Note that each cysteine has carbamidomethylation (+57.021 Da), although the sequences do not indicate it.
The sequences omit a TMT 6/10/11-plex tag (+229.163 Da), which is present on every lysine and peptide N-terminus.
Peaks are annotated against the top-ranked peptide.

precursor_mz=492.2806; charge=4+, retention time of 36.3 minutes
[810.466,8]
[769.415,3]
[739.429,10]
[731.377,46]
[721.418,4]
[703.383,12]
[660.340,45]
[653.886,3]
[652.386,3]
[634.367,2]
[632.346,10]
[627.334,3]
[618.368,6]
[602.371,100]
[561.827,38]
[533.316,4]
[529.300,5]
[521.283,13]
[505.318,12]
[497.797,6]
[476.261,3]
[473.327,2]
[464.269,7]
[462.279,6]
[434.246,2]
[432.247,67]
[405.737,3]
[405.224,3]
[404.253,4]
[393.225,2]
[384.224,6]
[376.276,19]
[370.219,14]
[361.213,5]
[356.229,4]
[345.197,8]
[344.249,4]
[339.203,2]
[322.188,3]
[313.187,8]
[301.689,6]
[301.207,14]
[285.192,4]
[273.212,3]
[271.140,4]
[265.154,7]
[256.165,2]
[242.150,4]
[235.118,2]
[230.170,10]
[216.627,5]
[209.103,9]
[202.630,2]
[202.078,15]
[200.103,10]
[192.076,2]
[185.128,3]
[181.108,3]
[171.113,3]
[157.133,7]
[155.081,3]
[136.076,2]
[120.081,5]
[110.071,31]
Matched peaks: 376.28: y1 +K, 505.32: y2 +E, 602.37: y3 +P, 301.69: y3(2+), 739.43: y4 +H, 370.22: y4(2+), 810.47: y5 +A, 405.74: y5(2+), 462.28: y6(2+) +L, 497.80: y7(2+) +A, 533.32: y8(2+) +A, 561.83: y9(2+) +G, 618.37: y10(2+) +I, 653.89: y11(2+) +A, 301.21: b1 +A, 432.25: b2 +M, 529.30: b3 +P, 660.34: b4 +M, 731.38: b5 +A, 721.42: y4-18, 361.21: y4-18(2+), 273.21: a1, 404.25: a2, 632.35: a4, 703.38: a5, 157.13: int. AI-28, 171.11: int. IG, 181.11: int. AH-28, 185.13: int. AI, 200.10: int. GAA, 209.10: int. AH, 235.12: int. HP, 242.15: int. AIG, 256.17: int. AAL, 313.19: int. AIGA, 322.19: int. LAH, 393.23: int. ALAH, 110.07: imm H, 230.17: intact tag
Suggested sequence: AMPMAIGAALAHPEK
Assignment confidence: 0.99
Modifications: only the fixed ones
Formula: C82[13C]8H150N20[15N]2O22S2
Mass error: -0.6 ppm
Matched intensity: 83%
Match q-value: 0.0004
Source protein: Ubiquinone-dependent pyruvate dehydrogenase (EU348_13655, A0A411DP70)
Location: 411-425
Cleavage: one end was not made by the enzyme
Stretches of unproven order: none

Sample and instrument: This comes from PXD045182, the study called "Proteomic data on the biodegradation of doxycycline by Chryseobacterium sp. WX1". Taxon: Chryseobacterium sp. P567. Proteolysis: trypsin. Instrument = Orbitrap Exploris 480; fragmentation = HCD.